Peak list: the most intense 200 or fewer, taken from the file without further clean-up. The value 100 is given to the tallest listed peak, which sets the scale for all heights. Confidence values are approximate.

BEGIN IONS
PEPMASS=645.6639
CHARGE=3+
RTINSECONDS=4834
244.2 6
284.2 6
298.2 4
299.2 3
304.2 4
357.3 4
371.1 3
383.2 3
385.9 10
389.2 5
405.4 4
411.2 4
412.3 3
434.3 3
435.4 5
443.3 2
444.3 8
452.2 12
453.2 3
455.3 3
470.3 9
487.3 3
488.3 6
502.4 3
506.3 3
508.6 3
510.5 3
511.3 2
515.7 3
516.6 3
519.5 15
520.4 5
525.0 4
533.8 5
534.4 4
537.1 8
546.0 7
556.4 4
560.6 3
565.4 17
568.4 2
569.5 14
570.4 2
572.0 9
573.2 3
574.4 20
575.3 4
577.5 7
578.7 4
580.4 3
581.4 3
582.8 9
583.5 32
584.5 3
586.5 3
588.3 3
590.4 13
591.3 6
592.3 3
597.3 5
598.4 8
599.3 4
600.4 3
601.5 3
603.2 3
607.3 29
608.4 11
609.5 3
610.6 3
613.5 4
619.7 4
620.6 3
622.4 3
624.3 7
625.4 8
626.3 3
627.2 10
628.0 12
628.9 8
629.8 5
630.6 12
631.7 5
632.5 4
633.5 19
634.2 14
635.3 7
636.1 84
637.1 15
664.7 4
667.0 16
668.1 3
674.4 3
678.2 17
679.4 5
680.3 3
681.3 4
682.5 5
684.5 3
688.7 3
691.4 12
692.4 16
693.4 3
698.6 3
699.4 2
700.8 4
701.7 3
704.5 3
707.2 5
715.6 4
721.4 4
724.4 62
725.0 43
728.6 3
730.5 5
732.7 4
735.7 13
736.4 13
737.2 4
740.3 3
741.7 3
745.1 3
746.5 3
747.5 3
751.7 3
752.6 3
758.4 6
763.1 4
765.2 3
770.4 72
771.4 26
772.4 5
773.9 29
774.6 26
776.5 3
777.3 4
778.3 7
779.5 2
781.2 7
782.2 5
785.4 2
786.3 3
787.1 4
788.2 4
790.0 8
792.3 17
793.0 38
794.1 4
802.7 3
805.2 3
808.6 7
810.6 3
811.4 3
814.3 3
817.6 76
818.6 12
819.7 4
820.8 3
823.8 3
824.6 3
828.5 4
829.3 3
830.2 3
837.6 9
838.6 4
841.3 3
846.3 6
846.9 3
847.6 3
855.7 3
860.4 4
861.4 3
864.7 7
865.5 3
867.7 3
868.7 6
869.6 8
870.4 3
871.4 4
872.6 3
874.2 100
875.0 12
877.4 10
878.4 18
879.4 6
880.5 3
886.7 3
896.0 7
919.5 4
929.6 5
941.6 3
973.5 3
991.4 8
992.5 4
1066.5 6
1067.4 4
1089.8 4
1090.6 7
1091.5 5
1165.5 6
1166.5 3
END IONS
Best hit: STLSVN(deam)GKDYVYYSLPK [very likely, 95%]
Modified residues: deamidation on N6
Chemical formula: C89H135N19O29
Calculated monoisotopic mass: 1933.9673 Da
Precursor mass error: +1.3 ppm
Share of listed intensity explained: 36%
Bonds covered: 12 of 16
Measured neutral mass: 1933.970 Da
Peak labels:
244.2  y2
357.3  y3
385.9  y6 2+ or b8-H2O 2+
389.2  b4
444.3  y4
452.2  b9 2+
470.3  b5-H2O
488.3  b5
565.4  y9-H2O 2+
574.4  y9 2+ or b11-H2O 2+
583.5  b11 2+
590.4  y5-NH3
591.3  y5-NH3 iso1
607.3  y5
608.4  y5 iso1
667.0  y11 2+
724.4  y12 2+
770.4  y6
771.4  y6 iso1
773.9  y13 2+
817.6  y14 2+
837.6  b15-H2O 2+
874.2  y15 2+
1066.5  b10
1067.4  b10 iso1

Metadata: The protein sample was treated with trypsin for digestion. The spectra come from LTQ Orbitrap, and fragmentation was by CID. The fragment scans are low resolution (about ±0.5 m/z).